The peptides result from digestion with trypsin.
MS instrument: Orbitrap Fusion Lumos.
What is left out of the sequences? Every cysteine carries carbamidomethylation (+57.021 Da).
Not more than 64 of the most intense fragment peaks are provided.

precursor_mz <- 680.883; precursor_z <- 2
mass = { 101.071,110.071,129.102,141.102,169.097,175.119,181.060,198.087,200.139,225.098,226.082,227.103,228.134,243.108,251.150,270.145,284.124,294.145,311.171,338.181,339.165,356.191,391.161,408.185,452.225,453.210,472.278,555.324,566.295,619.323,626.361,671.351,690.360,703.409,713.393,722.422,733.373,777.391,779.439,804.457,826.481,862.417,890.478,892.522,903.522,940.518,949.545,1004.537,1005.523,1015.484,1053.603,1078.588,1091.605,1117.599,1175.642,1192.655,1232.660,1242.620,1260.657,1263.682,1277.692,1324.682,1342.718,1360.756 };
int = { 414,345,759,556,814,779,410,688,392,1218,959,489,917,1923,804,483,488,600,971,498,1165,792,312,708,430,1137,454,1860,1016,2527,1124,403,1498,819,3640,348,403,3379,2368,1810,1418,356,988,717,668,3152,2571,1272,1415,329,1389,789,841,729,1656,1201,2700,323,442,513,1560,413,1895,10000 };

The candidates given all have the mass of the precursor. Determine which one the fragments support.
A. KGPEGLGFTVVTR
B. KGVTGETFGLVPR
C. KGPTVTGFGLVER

A - KGPEGLGFTVVTR. The b and y ion matches total 8 for A, 3 for B and 4 for C.

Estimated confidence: 99%
Fragment matches: {"y1 +R": 175.119, "y6": 722.422, "y7 +G": 779.439, "y8 +L": 892.522, "y9 +G": 949.545, "y10 +E": 1078.588, "y11 +P": 1175.642, "y12 +G": 1232.660, "b2-NH3": 169.097, "b7-H2O^2": 311.171, "p": 1360.756}